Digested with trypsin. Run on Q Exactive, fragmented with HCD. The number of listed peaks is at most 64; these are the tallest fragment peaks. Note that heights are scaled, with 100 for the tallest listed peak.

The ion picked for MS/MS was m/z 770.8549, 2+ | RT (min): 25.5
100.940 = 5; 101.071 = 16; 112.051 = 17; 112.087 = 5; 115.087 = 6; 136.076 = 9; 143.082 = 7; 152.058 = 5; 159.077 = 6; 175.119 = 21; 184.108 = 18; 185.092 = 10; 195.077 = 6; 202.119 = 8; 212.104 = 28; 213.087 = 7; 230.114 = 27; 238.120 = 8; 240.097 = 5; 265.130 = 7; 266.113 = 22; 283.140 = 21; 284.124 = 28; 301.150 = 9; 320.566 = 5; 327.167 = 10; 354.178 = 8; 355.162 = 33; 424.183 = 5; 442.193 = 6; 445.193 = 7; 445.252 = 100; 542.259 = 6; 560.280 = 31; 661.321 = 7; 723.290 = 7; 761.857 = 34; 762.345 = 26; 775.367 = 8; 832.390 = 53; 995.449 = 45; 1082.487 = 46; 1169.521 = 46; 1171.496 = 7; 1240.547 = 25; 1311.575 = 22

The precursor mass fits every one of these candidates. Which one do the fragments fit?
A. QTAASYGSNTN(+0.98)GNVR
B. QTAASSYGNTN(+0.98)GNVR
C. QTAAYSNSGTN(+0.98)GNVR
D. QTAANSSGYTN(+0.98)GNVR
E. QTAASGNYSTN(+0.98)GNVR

Selected: B, QTAASSYGNTN(+0.98)GNVR.

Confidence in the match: confident, 99%
Fragment annotation: a1 (101.07) | imm R-NH3 (112.09) | internal-AA-CO (115.09) | imm Y (136.08) | internal-AA (143.08) | internal-AS (159.08) | y1 (175.12) | a2 (202.12) | b2-H2O (212.10) | b2-NH3 (213.09) | b2 (230.11) | b3-H2O (283.14) | b3-NH3 (284.12) | b3 (301.15) | b4-H2O (354.18) | b4-NH3 (355.16) | b5-NH3 (442.19) | y4 (445.25) | y5 (560.28) | y6 (661.32) | precursor-H2O++ (761.86) | precursor-NH3++ (762.35) | y7 (775.37) | y8 (832.39) | y9 (995.45) | y10 (1082.49) | y11 (1169.52) | y12 (1240.55) | y13 (1311.58)